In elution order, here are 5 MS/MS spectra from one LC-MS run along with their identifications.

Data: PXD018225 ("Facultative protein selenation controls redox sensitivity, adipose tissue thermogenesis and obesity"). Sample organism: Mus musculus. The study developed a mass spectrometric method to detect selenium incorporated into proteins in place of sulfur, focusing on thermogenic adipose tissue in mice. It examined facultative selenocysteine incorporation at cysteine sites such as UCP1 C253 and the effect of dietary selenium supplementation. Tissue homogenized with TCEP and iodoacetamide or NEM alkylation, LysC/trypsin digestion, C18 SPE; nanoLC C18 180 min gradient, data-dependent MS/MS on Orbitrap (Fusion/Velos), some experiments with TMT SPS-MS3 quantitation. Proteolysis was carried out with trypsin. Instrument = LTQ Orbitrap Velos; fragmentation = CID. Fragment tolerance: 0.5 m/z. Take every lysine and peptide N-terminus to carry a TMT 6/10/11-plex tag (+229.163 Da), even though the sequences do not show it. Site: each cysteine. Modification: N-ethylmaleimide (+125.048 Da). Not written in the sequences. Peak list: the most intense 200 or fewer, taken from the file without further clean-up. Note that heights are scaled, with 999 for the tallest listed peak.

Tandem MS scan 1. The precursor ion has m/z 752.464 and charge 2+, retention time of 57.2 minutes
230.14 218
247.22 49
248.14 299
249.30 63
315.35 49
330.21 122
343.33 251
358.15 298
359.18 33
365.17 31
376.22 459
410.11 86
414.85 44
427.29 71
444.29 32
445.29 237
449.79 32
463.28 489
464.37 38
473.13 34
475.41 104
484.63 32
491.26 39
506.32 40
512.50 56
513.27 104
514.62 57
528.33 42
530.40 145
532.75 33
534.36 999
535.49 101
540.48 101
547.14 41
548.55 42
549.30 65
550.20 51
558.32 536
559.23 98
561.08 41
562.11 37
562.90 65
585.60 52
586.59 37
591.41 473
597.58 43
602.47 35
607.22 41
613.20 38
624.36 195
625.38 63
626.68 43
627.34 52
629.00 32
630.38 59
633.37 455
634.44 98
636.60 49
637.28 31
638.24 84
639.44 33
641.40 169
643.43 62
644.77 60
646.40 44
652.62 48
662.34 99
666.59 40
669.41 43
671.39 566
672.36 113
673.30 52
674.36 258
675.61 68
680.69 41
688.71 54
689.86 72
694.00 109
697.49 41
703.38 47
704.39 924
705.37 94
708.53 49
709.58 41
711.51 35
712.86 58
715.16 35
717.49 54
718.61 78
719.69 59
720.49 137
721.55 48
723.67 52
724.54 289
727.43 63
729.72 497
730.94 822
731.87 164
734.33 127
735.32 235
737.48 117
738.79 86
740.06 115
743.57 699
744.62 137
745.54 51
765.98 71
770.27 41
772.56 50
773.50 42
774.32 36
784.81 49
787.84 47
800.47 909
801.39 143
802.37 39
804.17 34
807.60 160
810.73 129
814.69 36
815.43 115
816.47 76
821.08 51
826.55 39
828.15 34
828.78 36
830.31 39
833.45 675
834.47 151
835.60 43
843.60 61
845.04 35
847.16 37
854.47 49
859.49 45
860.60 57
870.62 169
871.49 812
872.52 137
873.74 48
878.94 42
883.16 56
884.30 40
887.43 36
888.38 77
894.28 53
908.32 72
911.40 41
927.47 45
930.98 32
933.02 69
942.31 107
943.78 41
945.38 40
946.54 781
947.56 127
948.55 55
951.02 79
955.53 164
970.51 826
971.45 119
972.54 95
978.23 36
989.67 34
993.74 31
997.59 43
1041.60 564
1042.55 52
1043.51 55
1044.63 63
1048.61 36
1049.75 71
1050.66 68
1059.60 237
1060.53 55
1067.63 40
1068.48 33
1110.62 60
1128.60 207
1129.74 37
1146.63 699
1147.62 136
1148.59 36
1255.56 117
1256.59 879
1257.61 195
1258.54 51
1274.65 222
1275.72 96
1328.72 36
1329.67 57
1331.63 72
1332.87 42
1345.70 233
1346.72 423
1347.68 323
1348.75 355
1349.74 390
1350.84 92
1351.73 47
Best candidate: QSLLEAVASK (firm)
Molecular formula: C61[13C]8H120N14[15N]2O20 | Source protein: Trafficking protein particle complex subunit 12 (Trappc12, Q8K2L8) | Taxon: Mus musculus
Peak labels: y3+ at 534.36, y5+ at 704.39, b5+ at 800.47, b7+ at 970.51, b6+ at 871.49, y7+ at 946.54, precursor-H2O++ at 743.57, y9+ at 1146.63, y6+ at 833.45, b4+ at 671.39, b8+ at 1041.60, b3+ at 558.32, y2+ at 463.28, y1+ at 376.22, y4+ at 633.37, b1+ at 358.15, b2+ or y2-H2O+ at 445.29, y8+ at 1059.60, b9+ at 1128.60, y6+ 13C at 834.47, a3+ or y8++ at 530.40, b5+ 13C at 801.39, b6+ 13C at 872.52, y9+ 13C at 1147.62, y7+ 13C at 947.56, a1+ at 330.21, b7+ 13C at 971.45, y6-H2O+ at 815.43, b4+ 13C at 672.36, y3+ 13C at 535.49, b3+ 13C at 559.23, y4+ 13C at 634.44, y5+ 13C at 705.37, b2-H2O+ at 427.29, a4+ at 643.43, b9-H2O+ at 1110.62, y8+ 13C at 1060.53, b6-NH3+ at 854.47, y2+ 13C at 464.37, b9+ 13C at 1129.74

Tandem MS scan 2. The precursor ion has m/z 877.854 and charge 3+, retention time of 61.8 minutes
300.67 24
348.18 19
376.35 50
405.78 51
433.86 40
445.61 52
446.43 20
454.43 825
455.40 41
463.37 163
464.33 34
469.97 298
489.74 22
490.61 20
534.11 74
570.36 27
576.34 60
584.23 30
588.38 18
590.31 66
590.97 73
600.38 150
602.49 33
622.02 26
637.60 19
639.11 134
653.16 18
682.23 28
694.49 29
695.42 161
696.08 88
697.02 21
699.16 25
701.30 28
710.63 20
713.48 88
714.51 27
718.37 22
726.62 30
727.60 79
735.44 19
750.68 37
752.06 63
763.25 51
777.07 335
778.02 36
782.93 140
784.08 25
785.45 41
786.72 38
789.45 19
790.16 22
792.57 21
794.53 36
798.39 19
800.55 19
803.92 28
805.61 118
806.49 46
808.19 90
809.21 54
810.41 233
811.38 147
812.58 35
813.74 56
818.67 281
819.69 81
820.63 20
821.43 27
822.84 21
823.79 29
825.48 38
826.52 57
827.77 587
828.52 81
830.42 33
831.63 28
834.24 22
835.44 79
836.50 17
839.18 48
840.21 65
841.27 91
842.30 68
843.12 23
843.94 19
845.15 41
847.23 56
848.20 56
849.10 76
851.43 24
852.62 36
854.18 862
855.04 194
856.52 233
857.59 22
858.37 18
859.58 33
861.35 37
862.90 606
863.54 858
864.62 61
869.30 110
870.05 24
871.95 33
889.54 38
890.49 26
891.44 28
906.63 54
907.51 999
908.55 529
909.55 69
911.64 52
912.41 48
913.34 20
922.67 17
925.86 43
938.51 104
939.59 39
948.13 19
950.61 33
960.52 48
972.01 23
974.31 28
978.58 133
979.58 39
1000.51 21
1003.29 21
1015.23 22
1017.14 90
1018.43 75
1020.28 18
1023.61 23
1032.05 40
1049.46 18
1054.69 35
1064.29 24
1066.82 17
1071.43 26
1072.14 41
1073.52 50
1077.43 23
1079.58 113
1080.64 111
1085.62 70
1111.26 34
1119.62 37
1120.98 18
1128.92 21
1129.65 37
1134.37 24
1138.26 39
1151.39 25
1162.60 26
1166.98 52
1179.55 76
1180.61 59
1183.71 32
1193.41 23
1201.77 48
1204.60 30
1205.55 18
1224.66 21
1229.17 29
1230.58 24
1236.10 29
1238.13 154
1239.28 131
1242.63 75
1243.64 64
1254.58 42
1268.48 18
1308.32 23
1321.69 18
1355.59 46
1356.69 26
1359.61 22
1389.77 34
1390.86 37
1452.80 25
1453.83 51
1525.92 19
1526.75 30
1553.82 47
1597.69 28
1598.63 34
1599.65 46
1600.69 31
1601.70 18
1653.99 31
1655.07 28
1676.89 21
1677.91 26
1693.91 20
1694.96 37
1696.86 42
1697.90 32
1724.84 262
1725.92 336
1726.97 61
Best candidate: QLVRPDQLPIYTAPPLHSK (firm)
Molecular formula: C116[13C]8H201N29[15N]2O31 | Source protein: MICOS complex subunit Mic27 (Apool, Q78IK4) | Taxon: Mus musculus
Peak labels: y6+ at 907.51, b13-H2O++ at 854.18, y6++ at 454.43, b13++ at 862.90, b12++ at 827.77, y6+ 13C at 908.55, b13+ 13C at 1725.92, b11++ at 777.07, b6++ at 469.97, b12-H2O++ at 818.67, b13+ at 1724.84, y5+ at 810.41, y2+ at 463.37, b10++ or y4-H2O+ at 695.42, y3+ at 600.38, y5+ 13C at 811.38, b9++ at 639.11, y7+ at 978.58, b5-H2O+ at 805.61, y8+ at 1079.58, b6+ at 938.51, y4+ at 713.48, y9+ at 1242.63, y9+ 13C at 1243.64, y1+ at 376.35, b6+ 13C at 939.59, y7+ 13C at 979.58, b10+ 13C at 1390.86, y2+ 13C at 464.33, b10+ at 1389.77, b12+ at 1653.99, b12+ 13C at 1655.07, b3+ at 570.36, y4+ 13C at 714.51, y11+ at 1452.80, y13+ at 1693.91

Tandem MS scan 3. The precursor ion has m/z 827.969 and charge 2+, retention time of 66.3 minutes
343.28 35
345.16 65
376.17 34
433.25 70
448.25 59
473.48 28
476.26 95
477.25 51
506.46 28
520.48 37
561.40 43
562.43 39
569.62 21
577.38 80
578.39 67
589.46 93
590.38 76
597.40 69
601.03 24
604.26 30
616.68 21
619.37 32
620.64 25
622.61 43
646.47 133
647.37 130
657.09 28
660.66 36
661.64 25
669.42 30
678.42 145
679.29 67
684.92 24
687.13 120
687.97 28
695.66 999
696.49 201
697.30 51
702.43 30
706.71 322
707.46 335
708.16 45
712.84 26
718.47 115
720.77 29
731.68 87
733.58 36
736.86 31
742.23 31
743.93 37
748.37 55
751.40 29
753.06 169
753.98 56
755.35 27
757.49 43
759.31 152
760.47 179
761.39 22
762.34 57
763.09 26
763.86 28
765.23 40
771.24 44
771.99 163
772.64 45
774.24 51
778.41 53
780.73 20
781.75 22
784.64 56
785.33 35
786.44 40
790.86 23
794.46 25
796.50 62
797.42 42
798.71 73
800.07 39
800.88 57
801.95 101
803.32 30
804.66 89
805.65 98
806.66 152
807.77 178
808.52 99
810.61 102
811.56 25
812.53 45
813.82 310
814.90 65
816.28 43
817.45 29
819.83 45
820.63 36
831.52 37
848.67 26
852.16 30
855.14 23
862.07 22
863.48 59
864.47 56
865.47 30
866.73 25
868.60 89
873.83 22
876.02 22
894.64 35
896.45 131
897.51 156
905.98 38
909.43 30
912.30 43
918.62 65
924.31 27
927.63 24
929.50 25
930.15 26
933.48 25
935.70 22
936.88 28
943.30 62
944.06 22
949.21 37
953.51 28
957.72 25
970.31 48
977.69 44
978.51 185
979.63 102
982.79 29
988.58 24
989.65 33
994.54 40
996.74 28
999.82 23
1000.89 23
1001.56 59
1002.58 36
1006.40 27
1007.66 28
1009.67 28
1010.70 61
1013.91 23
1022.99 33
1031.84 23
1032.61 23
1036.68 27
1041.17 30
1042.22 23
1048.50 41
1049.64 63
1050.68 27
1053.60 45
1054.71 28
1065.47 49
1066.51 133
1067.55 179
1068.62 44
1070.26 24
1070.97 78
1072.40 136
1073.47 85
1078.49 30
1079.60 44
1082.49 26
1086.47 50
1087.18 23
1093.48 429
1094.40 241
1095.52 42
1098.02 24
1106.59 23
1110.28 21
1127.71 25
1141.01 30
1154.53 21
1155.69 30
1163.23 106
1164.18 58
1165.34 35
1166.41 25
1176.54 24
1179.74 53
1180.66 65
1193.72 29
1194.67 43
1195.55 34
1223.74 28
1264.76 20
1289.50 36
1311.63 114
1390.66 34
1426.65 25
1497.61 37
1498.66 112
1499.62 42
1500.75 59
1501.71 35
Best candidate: DMIGIAFTGSGK (good)
Molecular formula: C68[13C]8H125N15[15N]2O21S | Source protein: Probable ATP-dependent RNA helicase DDX41 (Ddx41, Q91VN6) | Taxon: Mus musculus
Peak labels: b5+ at 759.31, y5+ at 678.42, b4+ at 646.47, y9+ at 1066.51, y7+ at 896.45, b2+ at 476.26, b3+ at 589.46, y4+ at 577.38, y2+ at 433.25, y5+ 13C at 679.29, b1+ at 345.16, y10+ at 1179.74, y1+ at 376.17, b8+ at 1078.49

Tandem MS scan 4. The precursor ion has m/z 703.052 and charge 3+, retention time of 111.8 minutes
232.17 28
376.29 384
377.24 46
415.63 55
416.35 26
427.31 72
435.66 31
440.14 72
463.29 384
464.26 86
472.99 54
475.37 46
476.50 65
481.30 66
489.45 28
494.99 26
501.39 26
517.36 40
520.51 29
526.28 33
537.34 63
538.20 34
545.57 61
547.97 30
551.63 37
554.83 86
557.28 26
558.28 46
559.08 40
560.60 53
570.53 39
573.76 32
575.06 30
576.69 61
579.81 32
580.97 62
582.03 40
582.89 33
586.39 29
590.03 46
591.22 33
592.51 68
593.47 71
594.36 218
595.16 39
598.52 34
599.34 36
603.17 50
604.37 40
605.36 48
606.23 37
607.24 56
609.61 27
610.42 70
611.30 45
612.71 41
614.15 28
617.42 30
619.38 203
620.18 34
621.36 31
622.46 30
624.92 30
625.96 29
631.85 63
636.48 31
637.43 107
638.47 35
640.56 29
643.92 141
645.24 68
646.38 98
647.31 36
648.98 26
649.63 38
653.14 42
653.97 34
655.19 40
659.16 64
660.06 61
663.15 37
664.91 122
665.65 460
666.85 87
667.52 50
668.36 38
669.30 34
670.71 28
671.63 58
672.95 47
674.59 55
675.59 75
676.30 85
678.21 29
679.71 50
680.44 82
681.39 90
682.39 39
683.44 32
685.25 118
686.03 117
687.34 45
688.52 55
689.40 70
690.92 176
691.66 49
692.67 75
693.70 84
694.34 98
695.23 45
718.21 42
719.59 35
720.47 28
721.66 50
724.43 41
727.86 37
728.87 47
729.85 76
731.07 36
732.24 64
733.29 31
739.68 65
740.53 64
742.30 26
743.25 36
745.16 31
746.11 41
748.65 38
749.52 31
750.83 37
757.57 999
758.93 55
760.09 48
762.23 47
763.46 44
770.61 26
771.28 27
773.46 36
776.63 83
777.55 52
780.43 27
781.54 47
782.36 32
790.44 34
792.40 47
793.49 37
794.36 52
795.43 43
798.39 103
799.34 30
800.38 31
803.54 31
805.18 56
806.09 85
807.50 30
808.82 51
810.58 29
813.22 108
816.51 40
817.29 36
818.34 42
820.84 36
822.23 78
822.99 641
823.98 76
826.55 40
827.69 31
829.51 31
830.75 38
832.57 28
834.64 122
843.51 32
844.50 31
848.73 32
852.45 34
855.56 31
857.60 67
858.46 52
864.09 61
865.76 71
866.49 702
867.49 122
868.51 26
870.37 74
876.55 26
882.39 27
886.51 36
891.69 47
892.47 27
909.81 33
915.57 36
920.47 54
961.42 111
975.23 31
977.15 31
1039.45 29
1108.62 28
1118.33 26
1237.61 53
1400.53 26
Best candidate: ANGNLVYFEYIMSK (good)
Molecular formula: C92[13C]8H153N19[15N]2O26S | Source protein: Prolyl 4-hydroxylase subunit alpha-1 (P4ha1, Q60715) | Taxon: Mus musculus
Peak labels: b11++ at 757.57, b13++ at 866.49, b12++ at 822.99, y2+ at 463.29, y1+ at 376.29, y3+ at 594.36, b9++ at 619.38, b7+ at 961.42, b6+ at 798.39, y8-H2O++ at 646.38, b5-H2O+ at 681.39, b8++ at 554.83, y2+ 13C at 464.26, b9+ at 1237.61, y1+ 13C at 377.24, b6+ 13C at 799.34, b4+ at 586.39, b8+ at 1108.62

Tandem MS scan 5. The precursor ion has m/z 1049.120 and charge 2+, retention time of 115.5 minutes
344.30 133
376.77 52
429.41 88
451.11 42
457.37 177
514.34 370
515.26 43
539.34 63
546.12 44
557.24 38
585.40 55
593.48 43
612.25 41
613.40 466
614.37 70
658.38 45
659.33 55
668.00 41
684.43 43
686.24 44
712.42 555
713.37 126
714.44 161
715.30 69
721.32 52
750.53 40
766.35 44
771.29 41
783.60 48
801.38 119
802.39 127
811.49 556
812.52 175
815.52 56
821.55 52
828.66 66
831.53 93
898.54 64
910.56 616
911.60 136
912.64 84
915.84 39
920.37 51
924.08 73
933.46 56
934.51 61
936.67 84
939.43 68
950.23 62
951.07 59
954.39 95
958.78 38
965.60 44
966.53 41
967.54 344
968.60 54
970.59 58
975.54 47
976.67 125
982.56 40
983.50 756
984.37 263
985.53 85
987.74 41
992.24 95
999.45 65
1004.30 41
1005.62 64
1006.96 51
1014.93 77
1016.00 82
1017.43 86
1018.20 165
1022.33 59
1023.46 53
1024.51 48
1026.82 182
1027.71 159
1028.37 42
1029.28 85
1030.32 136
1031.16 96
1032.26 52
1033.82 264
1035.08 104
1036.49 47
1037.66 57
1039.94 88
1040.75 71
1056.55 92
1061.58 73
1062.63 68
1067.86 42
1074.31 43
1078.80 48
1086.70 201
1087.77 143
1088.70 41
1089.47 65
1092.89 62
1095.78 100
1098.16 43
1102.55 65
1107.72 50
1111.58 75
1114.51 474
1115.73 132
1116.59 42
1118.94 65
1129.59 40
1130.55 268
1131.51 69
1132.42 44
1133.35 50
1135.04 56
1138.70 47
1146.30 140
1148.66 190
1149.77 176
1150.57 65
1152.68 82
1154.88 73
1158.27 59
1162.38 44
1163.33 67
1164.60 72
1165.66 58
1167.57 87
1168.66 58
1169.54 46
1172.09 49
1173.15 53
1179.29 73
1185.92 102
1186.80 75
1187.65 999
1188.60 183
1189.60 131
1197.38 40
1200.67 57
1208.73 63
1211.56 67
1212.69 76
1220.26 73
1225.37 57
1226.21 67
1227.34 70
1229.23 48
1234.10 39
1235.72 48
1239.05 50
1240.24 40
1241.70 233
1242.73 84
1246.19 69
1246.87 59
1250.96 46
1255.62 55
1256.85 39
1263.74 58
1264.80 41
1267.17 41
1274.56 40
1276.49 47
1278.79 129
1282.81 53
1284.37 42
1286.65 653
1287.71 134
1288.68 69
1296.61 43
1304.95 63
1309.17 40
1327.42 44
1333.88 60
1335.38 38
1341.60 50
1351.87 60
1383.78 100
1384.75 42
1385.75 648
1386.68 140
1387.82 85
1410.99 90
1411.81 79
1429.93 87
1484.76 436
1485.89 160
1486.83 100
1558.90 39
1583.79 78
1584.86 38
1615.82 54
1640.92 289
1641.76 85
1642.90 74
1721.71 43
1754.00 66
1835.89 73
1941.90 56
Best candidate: NIGVVVVGFPATPIIESR (firm)
Molecular formula: C94[13C]4H162N23[15N]O26
Peak labels: y11+ at 1187.65, y9+ at 983.50, y12+ at 1286.65, y13+ at 1385.75, b7+ at 910.56, b6+ at 811.49, b5+ at 712.42, b9+ at 1114.51, b4+ at 613.40, y14+ at 1484.76, b3+ at 514.34, b8+ at 967.54, y16+ at 1640.92, y10+ at 1130.55, y9+ 13C at 984.37, a9+ at 1086.70, y11+ 13C at 1188.60, b2+ at 457.37, b6+ 13C at 812.52, y6+ at 714.44, y14+ 13C at 1485.89, y13+ 13C at 1386.68, b7+ 13C at 911.60, y12+ 13C at 1287.71, b1+ at 344.30, b5+ 13C at 713.37, b12+ at 1383.78, a2+ at 429.41, precursor-H2O++ at 1039.94, y16+ 13C at 1641.76, y15+ at 1583.79, b4+ 13C at 614.37, y10+ 13C at 1131.51, y6+ 13C at 715.30, y17+ at 1754.00, y7+ at 815.52, a4+ at 585.40, b8+ 13C at 968.60, b11+ at 1282.81, y9-H2O+ at 965.60, a5+ at 684.43, b3+ 13C at 515.26, b12+ 13C at 1384.75, y15+ 13C at 1584.86